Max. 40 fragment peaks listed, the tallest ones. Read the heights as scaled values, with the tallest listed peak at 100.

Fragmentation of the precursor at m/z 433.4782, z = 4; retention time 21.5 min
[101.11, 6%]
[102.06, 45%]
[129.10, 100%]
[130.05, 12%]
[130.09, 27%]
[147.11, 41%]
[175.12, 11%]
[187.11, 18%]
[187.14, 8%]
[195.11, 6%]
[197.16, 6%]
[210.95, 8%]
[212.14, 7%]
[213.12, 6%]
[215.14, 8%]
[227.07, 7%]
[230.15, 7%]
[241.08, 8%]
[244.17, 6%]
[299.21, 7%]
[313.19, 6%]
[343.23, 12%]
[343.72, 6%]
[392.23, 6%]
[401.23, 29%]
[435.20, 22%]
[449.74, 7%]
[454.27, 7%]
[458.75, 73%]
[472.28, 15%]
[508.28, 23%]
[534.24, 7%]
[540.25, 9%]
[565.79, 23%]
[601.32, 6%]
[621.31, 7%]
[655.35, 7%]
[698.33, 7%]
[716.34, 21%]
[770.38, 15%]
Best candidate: KTLEEDVDDRAPSKK
Posterior probability: 99%
Modifications: none
Monoisotopic mass: 1729.8846 Da
Precursor mass error: -0.5 ppm
Explained intensity: 77%
Bonds covered: 9 of 14
From protein: Nucleolar GTP-binding protein 2 (GNL2, Q13823)
Ions assigned:
[101.11, 6%] a1+
[102.06, 45%] immonium E
[129.10, 100%] y1-H2O+
[130.05, 12%] ?
[130.09, 27%] y1-NH3+
[147.11, 41%] y1+
[175.12, 11%] ?
[187.11, 18%] ?
[187.14, 8%] int. TL-CO
[195.11, 6%] ?
[197.16, 6%] ?
[210.95, 8%] ?
[212.14, 7%] b2-H2O+
[213.12, 6%] b2-NH3+
[215.14, 8%] int. TL
[227.07, 7%] ?
[230.15, 7%] b2+
[241.08, 8%] ?
[244.17, 6%] ?
[299.21, 7%] ?
[313.19, 6%] int. PSK
[343.23, 12%] b3+
[343.72, 6%] y6++
[392.23, 6%] y7-H2O++
[401.23, 29%] y7++
[435.20, 22%] ?
[449.74, 7%] y8-H2O++
[454.27, 7%] b4-H2O+
[458.75, 73%] y8++
[472.28, 15%] b4+
[508.28, 23%] y9++
[534.24, 7%] ?
[540.25, 9%] ?
[565.79, 23%] y10++
[601.32, 6%] b5+
[621.31, 7%] y11-H2O++
[655.35, 7%] ?
[698.33, 7%] b6-H2O+
[716.34, 21%] b6+
[770.38, 15%] ?

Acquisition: The sample derives from Homo sapiens. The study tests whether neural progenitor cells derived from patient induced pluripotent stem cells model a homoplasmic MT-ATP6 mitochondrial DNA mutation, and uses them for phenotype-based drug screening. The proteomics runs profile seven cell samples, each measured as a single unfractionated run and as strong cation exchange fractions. Sample conditions: method: strong cation exchange fractionation; extract: strong cation exchange peptide fraction; fraction: SCX fraction 5. Proteolysis: trypsin. Frag. method: HCD.